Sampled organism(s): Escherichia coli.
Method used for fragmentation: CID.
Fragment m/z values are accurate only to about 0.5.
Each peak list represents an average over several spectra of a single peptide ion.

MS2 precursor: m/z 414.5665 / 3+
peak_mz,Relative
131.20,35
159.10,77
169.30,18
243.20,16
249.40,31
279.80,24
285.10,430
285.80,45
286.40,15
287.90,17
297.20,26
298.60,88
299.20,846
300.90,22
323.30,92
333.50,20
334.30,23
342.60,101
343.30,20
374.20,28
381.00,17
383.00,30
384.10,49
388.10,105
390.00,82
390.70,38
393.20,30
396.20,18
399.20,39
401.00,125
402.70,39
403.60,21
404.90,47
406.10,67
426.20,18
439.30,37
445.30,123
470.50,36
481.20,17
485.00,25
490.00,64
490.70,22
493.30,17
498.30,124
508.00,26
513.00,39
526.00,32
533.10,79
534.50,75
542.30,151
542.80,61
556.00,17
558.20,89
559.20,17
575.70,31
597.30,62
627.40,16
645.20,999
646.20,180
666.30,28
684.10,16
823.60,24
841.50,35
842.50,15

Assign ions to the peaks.
374.20 [y3], 445.30 [y4], 558.20 [y5], 645.20 [y6], 323.30 [y6²⁺], 841.50 [y8], 542.30 [y11²⁺], 159.10 [b2], 401.00 [b5], 498.30 [b6], 597.30 [b7], 299.20 [b7²⁺], 342.60 [b8²⁺], 399.20 [b9²⁺], 559.20 [y5+i], 646.20 [y6+i], 842.50 [y8+i]

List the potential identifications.
* SAGGQPVSLANLK | very high

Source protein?
Tryptophanase (tnaA, P0A853), residues 199 to 211.